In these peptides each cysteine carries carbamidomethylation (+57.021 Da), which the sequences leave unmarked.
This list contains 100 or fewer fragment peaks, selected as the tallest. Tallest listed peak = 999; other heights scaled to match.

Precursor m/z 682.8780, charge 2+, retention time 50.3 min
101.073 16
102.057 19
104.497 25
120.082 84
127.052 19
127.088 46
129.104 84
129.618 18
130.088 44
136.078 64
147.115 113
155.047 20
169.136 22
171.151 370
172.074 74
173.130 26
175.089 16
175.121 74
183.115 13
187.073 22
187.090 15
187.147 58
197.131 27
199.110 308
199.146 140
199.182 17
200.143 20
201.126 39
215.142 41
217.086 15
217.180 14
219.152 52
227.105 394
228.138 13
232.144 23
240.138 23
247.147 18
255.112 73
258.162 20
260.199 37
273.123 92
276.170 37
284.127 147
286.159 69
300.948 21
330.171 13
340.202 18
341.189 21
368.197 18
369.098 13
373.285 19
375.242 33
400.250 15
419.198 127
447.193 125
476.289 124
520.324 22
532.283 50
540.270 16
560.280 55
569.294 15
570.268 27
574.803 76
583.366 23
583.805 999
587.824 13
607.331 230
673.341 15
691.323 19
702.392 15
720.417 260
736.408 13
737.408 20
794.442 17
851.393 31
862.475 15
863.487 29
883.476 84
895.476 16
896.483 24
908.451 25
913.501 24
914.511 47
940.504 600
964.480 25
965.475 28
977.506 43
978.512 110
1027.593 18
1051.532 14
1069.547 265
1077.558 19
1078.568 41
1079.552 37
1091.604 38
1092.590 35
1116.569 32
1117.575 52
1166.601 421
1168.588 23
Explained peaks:
175.121: y1
276.170: y2
375.242: y3
476.289: y4
607.331: y5
720.417: y6
883.476: y7
940.504: y8
1069.547: y9
1166.601: y10
583.805: y10++
199.146: b2
258.162: y2-H2O
1051.532: y9-H2O
574.803: y10-H2O++
171.151: a2
169.136: int. VP-CO
173.130: int. TV-CO
183.115: int. TV-H2O
187.073: int. EG
197.131: int. VP
199.110: int. PE-CO
201.126: int. TV
227.105: int. PE
284.127: int. PEG
447.193: int. PEGY
560.280: int. PEGYL
691.323: int. PEGYLM
102.057: imm E
136.078: imm Y
Best candidate: VVPEGYLMTVTR (99%)
PTMs: none | Formula: C61H101N15O18S | Precursor error: +17.9 ppm | Backbone bonds with an ion: 10 of 11 | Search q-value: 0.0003

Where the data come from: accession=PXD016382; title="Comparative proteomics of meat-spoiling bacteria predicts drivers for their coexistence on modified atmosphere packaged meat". Sample conditions: material: bacterial cells; medium: meat simulation medium; time: exponential growth phase. Proteins were proteolysed with trypsin. Spectra were acquired by HCD fragmentation; the instrument was Q Exactive HF-X.